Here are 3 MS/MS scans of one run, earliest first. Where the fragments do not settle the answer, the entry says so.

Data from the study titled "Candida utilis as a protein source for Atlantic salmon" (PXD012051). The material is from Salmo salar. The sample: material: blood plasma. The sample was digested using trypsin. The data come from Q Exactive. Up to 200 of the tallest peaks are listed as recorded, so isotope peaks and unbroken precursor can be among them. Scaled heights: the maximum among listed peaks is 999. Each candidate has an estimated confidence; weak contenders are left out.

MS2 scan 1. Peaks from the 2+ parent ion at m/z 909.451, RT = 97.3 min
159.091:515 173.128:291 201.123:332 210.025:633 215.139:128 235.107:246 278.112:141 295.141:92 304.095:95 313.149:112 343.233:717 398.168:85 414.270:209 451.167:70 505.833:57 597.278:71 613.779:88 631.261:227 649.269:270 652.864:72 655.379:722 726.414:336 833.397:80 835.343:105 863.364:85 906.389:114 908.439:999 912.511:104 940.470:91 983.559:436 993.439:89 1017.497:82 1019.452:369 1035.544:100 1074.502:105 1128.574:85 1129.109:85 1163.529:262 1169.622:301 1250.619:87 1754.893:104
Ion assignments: 159.091 (immonium W), 235.107 (internal-FS), 278.112 (b2), 313.149 (internal-APGS), 343.233 (y3), 398.168 (internal-YFS), 414.270 (y4), 631.261 (b5-H2O), 649.269 (b5), 655.379 (y7), 726.414 (y8), 835.343 (b6), 906.389 (b7), 912.511 (y10), 983.559 (y11), 993.439 (b8), 1163.529 (b10), 1169.622 (y12)
Best candidate: [+43.0058]-AYFSHWASVAPGSAPVK (0.80)
Neutral mass: 1816.887 Da

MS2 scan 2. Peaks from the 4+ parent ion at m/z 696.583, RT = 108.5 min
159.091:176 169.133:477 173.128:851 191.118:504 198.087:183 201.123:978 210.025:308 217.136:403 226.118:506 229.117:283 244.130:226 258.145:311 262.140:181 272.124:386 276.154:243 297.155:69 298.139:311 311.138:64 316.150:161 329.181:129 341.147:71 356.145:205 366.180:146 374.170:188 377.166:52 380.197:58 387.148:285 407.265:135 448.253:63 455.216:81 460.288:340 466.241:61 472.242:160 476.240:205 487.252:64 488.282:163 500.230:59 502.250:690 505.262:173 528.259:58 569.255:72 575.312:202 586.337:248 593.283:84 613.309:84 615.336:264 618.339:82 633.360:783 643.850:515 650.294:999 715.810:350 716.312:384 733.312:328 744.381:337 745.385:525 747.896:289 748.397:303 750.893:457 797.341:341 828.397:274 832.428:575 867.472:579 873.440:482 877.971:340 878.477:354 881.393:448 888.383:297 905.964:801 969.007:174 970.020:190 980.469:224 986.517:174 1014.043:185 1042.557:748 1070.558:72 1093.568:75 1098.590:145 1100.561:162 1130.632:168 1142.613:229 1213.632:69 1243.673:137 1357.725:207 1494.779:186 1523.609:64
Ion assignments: 258.145 (y2-H2O), 272.124 (b5-H2O²⁺), 276.154 (y2), 502.250 (y4), 528.259 (b9²⁺), 615.336 (y5), 650.294 (b11²⁺), 715.810 (b12²⁺), 716.312 (b12²⁺ M+1), 744.381 (y6), 745.385 (y6 M+1), 797.341 (b13²⁺), 888.383 (b15-H2O²⁺), 980.469 (y16-NH3²⁺)
Best candidate: MRSEGLMLHEDMYLSLMELPEEK picked at isotope +2 (0.90)
PTMs: none
Matched intensity: 23%
Neutral mass: 2782.303 Da (M+2 peak)
Residues whose order the peaks leave open: M1-H9, E10-D11, L14-M17, P20-E21, E22-K23

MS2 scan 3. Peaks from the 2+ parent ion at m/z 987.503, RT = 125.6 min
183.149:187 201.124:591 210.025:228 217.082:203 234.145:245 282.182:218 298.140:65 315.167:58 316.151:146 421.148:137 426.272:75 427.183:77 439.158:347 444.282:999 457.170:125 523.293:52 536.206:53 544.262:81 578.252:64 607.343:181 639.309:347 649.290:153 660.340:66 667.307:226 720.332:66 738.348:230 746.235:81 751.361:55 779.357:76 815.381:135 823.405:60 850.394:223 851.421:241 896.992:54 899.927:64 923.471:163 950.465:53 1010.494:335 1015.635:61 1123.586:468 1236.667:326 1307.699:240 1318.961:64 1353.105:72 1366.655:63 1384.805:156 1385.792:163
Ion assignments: 201.124 (internal-IS), 234.145 (y2), 282.182 (internal-PLA), 426.272 (y4-H2O), 439.158 (b4-H2O), 444.282 (y4), 457.170 (b4), 536.206 (b5-H2O), 607.343 (y5), 639.309 (a6), 649.290 (b6-H2O), 667.307 (b6), 720.332 (b7-H2O), 738.348 (b7), 851.421 (b8), 923.471 (y8), 1010.494 (y9), 1123.586 (y10), 1236.667 (y11), 1307.699 (y12)
Best candidate: DH[+15.9949]TSPLAIISGMQYPLSK (0.70)
Neutral mass: 1972.991 Da